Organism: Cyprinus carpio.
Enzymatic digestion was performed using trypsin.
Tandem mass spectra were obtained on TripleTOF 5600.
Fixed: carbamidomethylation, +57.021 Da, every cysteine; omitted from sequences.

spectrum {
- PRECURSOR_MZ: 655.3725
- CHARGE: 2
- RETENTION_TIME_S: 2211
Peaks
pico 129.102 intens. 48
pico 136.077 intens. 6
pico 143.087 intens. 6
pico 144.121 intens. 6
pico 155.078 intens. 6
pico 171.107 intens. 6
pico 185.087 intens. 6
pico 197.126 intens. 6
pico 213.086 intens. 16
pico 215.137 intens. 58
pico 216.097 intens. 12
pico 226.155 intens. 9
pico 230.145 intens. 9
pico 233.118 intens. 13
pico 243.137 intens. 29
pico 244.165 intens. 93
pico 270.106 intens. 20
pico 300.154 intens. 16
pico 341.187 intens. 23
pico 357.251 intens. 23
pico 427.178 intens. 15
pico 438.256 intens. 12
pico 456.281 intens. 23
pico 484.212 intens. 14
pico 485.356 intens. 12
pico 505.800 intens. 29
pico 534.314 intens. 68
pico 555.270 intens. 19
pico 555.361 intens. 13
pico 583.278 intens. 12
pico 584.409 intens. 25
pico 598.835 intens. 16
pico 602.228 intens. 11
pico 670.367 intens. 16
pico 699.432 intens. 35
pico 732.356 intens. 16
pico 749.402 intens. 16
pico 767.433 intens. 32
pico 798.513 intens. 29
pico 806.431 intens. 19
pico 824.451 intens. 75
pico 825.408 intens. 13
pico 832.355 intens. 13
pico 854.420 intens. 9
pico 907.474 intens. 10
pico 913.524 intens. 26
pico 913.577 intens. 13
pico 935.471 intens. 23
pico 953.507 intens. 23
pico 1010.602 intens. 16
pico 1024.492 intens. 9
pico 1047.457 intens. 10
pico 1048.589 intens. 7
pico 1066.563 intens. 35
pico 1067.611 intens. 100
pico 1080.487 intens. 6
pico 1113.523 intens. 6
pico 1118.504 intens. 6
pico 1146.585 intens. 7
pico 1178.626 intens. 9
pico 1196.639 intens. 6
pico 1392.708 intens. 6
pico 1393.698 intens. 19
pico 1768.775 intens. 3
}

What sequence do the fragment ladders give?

Given a precursor m/z of 655.3725 and a charge of 2+, the neutral mass equals 1308.730 Da.

y series (read from the C-terminus; start 19.018, water plus a proton):
y2 244.165: +225.147 = tentatively K + P, order unknown
y3 357.251: +113.086 = L/I
y5 584.409: +227.158 = tentatively A + R, or K + V, order unknown
y6 699.432: +115.023 = D
y7 798.513: +99.081 = V
y8 913.524: +115.011 = D
y10 1067.611: +154.087 = tentatively G + P, order unknown
y11 1196.639: +129.028 = E
From the last y ion to the intact peptide (MH+): 113.10 = L/I

In the b series, reading runs from the N-terminus and begins at a proton (1.007):
b2 243.137: +242.130 = tentatively E + L/I, or K + N, order unknown
b3 300.154: +57.017 = G
b? 825.408: +525.254 = a gap that this step does not resolve
b? 953.507: +128.099 = K
Difference between MH+ less water and the last b ion: 338.22 = a gap that this step does not resolve

b 300.154 plus y 913.524 differs from the neutral mass plus two protons by 97.07 = P
b 825.408 plus y 584.409 differs from the neutral mass plus two protons by 99.07 = V

Putting the steps together: LEGPDVDVKL(225.147 Da). This is not a full sequence. Any L could be I.

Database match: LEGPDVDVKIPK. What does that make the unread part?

PK weighs 225.148, for the gap of 225.147.
The peptide's calculated mass is 1308.729 Da.

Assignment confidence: 0.99
Marked peaks: 244.165 y2+, 357.251 y3+, 584.409 y5+, 699.432 y6+, 798.513 y7+, 913.524 y8+, 1010.602 y9+, 505.800 y9++, 1067.611 y10+, 534.314 y10++, 1196.639 y11+, 598.835 y11++, 243.137 b2+, 300.154 b3+, 825.408 b8+, 953.507 b9+, 1066.563 b10+, 129.102 y1-H2O+, 226.155 y2-H2O+, 1178.626 y11-H2O+, 935.471 b9-H2O+, 1146.585 b11-NH3+, 215.137 a2+, 213.086 internal-PD, 456.281 internal-DVKI